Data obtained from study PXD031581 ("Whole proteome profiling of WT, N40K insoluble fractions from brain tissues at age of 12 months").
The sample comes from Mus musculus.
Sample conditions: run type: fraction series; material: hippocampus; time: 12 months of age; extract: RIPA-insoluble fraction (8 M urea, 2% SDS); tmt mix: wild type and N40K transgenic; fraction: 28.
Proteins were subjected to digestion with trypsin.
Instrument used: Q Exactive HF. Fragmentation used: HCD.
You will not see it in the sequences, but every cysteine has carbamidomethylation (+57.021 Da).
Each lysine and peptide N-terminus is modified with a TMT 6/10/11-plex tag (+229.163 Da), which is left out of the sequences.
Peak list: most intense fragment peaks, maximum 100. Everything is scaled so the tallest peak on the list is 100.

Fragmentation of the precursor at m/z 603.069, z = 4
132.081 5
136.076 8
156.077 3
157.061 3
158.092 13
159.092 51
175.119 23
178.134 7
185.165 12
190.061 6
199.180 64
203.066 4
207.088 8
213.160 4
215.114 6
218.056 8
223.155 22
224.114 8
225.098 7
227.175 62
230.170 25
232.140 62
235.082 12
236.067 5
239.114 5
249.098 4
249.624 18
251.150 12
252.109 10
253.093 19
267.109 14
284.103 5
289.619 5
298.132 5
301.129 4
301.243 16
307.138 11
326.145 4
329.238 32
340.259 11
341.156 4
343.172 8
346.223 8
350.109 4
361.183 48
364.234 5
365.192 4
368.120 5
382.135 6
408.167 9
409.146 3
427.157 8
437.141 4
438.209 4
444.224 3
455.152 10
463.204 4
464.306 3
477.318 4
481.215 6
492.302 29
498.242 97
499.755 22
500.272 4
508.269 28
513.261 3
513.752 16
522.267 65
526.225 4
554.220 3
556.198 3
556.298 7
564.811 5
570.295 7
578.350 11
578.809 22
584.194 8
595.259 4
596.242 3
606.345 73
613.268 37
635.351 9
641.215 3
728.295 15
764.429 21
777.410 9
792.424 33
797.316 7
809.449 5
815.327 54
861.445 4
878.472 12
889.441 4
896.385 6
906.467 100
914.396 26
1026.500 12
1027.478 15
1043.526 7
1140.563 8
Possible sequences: {"VYNWNHIILLVSDDHEGR": 0.99}
Chemical formula: C106[13C]4H166N29[15N]O31; Calculated monoisotopic mass: 2408.2440 Da; Share of listed intensity explained: 86%; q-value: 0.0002; From protein: Glutamate receptor ionotropic, NMDA 1 (Grin1, P35438); Location: 157-174; Precursor neutral mass: 2408.247 Da
Matched peaks: imm. Y (136.08) | y1-NH3 (158.09) | imm. W (159.09) | y1 (175.12) | internal LV-CO (185.17) | internal II-CO (199.18) | internal SD (203.07) | internal LV (213.16) | y2-NH3 (215.11) | internal HI-CO (223.16) | internal NH-CO (224.11) | internal DH-CO (225.10) | internal II (227.18) | whole tag (230.17) | y2 (232.14) | internal HE-CO (239.11) | internal HE-H2O (249.10) | y4++ (249.62) | internal HI (251.15) | internal NH (252.11) | internal DH (253.09) | internal HE (267.11) | y5-H2O++ (298.13) | internal NW (301.13) | a1 (301.24) | y5++ (307.14) | b1 (329.24) | internal IIL (340.26) | y3-H2O (343.17) | y3 (361.18) | internal HII (364.23) | internal NHI (365.19) | internal DDH (368.12) | internal DHE (382.14) | y7++ (408.17) | internal SDDH (455.15) | a2 (464.31) | internal HIIL (477.32) | y4-NH3 (481.22) | b2 (492.30) | y4 (498.24) | b6-H2O++ (513.26) | b6-NH3++ (513.75) | b6++ (522.27) | b7-NH3++ (570.30) | a3 (578.35) | b7++ (578.81) | y5-H2O (595.26) | y5-NH3 (596.24) | b3 (606.35) | y5 (613.27) | b8++ (635.35) | y6 (728.30) | a4 (764.43) | b4 (792.42) | y7-H2O (797.32) | y7 (815.33) | a5 (878.47) | b5-NH3 (889.44) | y8-H2O (896.39) | b5 (906.47) | y8 (914.40) | b6-NH3 (1026.50) | y9 (1027.48) | b6 (1043.53) | y10 (1140.56)